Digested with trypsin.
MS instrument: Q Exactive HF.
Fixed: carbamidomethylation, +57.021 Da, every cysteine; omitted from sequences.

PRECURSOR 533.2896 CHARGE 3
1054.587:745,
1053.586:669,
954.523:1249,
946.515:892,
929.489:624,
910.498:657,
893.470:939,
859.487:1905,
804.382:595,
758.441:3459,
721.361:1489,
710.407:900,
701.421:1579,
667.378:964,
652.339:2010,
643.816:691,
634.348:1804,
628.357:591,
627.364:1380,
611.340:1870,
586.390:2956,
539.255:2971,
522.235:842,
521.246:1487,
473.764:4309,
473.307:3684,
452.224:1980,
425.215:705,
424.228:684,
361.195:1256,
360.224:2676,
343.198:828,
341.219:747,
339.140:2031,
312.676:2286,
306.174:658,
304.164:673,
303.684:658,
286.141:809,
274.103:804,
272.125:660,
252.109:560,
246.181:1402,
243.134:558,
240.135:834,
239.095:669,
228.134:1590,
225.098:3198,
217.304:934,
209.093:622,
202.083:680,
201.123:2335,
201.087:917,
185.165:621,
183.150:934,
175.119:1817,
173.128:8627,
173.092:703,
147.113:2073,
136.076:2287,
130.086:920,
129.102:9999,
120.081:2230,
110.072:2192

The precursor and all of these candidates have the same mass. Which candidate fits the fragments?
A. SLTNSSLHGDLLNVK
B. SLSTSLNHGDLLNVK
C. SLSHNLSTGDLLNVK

C, peptide SLSHNLSTGDLLNVK.

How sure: 0.99
Matched peaks: y1 (147.113) | y2 (246.181) | y3 (360.224) | y4 (473.307) | y5 (586.390) | y6 (701.421) | y7 (758.441) | y8 (859.487) | y9 (946.515) | y9(2+) (473.764) | b2 (201.123) | b4 (425.215) | b5 (539.255) | b6 (652.339) | y1-H2O (129.102) | y1-NH3 (130.086) | y3-NH3 (343.198) | y9-NH3 (929.489) | b5-H2O (521.246) | b5-NH3 (522.235) | b7-H2O (721.361) | a2 (173.128) | internal SH (225.098) | internal NL (228.134) | internal HN (252.109) | internal TGD (274.103) | internal GDL (286.141) | internal SHN (339.140) | internal LLN (341.219) | internal LSHN (452.224) | immonium H (110.072)